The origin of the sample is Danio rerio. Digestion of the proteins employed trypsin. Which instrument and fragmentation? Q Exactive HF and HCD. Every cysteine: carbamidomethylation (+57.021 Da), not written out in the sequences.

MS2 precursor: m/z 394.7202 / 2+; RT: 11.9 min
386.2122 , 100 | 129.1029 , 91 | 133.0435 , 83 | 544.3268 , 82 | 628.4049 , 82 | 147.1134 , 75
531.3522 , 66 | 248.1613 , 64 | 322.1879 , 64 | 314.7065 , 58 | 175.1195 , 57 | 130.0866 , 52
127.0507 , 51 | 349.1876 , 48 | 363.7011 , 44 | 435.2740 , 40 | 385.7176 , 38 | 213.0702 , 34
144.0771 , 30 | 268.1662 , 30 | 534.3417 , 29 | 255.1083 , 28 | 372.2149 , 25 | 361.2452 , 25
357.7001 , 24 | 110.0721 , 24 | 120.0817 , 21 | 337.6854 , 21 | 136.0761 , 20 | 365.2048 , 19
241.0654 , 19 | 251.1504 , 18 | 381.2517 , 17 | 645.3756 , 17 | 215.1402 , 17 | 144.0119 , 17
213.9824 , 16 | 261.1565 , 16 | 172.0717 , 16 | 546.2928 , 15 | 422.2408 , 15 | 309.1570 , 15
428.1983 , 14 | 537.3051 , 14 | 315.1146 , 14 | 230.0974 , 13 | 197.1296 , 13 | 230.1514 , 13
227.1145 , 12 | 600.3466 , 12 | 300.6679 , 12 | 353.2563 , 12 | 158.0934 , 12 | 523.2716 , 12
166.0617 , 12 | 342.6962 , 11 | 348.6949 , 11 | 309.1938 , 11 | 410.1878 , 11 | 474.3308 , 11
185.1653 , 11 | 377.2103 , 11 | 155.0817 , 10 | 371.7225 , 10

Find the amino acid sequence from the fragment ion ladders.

Neutral precursor mass: 787.426 Da, from m/z 394.7202 at charge 2+.

The y ladder begins at 19.018 (water plus a proton) and is read from the C-terminus:
y1 147.1134: +128.0956 = K
y2 248.1613: +101.0479 = T
y3 361.2452: +113.0839 = L/I
y4 474.3308: +113.0856 = L/I
y5 531.3522: +57.0214 = G
y6 628.4049: +97.0527 = P
From the final y ion to the full peptide (MH+): 160.03 = C(+57.02)

Here is the b series, read from the N-terminus and starting from a proton (1.007):
b ion 315.1146: +314.1073 = an open gap
b ion 428.1983: +113.0837 = L/I
Last b ion to whole peptide (MH+, less water): 342.22 = an open gap

CPGLITK matches; calculated mass 787.426 Da. These steps cannot tell L from I.

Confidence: firm, 99%
Peak assignments: p-NH3++ at 386.2122 | y1-H2O at 129.1029 | a1 at 133.0435 | y6 at 628.4049 | y1 at 147.1134 | y5 at 531.3522 | y2 at 248.1613 | y6++ at 314.7065 | y1-NH3 at 130.0866 | p-H2O++ at 385.7176 | internal PGL at 268.1662 | y3 at 361.2452 | internal PGLI at 381.2517 | b4 at 428.1983 | b3 at 315.1146 | a2 at 230.0974 | y2-H2O at 230.1514 | b5-H2O at 523.2716 | b4-H2O at 410.1878 | y4 at 474.3308